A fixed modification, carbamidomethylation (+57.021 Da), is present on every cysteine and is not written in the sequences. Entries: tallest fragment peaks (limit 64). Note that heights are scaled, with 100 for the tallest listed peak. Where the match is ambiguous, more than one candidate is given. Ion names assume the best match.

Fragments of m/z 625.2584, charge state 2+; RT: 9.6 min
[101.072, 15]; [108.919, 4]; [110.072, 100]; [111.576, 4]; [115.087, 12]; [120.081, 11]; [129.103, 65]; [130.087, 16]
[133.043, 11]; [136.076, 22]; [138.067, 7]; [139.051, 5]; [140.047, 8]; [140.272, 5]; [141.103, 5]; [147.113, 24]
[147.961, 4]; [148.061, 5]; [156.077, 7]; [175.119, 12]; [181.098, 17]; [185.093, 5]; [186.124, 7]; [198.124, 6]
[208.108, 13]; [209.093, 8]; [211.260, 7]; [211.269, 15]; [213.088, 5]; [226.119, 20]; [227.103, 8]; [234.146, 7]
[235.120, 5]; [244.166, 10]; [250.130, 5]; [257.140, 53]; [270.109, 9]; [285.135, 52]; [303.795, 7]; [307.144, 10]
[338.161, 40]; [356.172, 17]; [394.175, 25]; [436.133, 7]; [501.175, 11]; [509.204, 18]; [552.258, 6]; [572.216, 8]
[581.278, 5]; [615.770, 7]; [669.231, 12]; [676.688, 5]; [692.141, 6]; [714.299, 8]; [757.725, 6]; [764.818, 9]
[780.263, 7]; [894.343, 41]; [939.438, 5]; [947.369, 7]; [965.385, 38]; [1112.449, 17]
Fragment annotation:
immonium Q	101.072
immonium H	110.072
immonium F	120.081
y(1)-H2O	129.103
y(1)-NH3	130.087
immonium C(cam)	133.043
y(1)	147.113
PQ-CO internal	198.124
PQ internal	226.119
a(2)	257.140
b(2)	285.135
y(2)	307.144
b(3)-H2O	338.161
b(3)	356.172
y(3)	394.175
PQCN[Deamidated] internal	501.175
y(4)	509.204
b(5)	581.278
y(5)	669.231
y(6)-NH3	780.263
y(7)	894.343
y(8)-H2O	947.369
y(8)	965.385
y(9)	1112.449
Hits: {"HFAPQCN[Deamidated]SCK": "high"}
Modified residues: deamidation on N7 | Calculated monoisotopic mass: 1248.5016 Da | Precursor error: +0.5 ppm | Bond coverage: 8 of 9 | Protein: PDZ and LIM domain protein 5-like isoform X1 (LOC116308055, A0A6P8J2Q6) | Neutral mass: 1248.502 Da | Residues the ladder does not order: P4-Q5

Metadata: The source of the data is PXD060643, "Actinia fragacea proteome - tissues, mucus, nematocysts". This one is from Actinia fragacea. The digestion used trypsin. MS/MS on Q Exactive HF, fragmentation by HCD.